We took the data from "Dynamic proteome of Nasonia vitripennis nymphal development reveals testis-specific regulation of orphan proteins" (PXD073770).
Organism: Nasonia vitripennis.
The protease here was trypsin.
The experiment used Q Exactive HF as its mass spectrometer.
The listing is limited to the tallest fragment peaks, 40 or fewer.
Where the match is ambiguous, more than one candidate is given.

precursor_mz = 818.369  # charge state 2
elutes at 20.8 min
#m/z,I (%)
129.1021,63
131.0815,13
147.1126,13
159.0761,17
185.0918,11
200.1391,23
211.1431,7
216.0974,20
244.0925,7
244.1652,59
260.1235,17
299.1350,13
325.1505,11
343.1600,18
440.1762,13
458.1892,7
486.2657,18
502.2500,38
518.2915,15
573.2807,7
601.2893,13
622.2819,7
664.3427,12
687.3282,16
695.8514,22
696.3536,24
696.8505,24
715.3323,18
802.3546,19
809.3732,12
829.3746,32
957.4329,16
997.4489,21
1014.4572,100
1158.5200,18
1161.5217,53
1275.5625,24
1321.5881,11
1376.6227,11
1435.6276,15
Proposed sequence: SATTNFGQNNDNQPK
ID confidence: 99%
Other contenders: none found
Elemental formula: C66H102N22O27
Share of listed intensity explained: 62%
Cleavages seen: 12 of 14
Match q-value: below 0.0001
Protein's organism: Nasonia vitripennis
Neutral mass: 1634.723 Da
Order not shown by the fragments: S1-A2, N12-Q13
Assignments:
1014.46  y9+
129.10  y1-H2O+
244.17  y2+
1161.52  y10+
829.37  y7+
1275.56  y11+
216.10  int(TN)
343.16  b4-H2O+
715.33  y6+
486.27  y4+
159.08  b2+
260.12  b3+
957.43  y8+
147.11  y1+
601.29  y5+
131.08  a2+
809.37  prec-H2O++
1376.62  y12+
458.19  b5-NH3+
622.28  b6+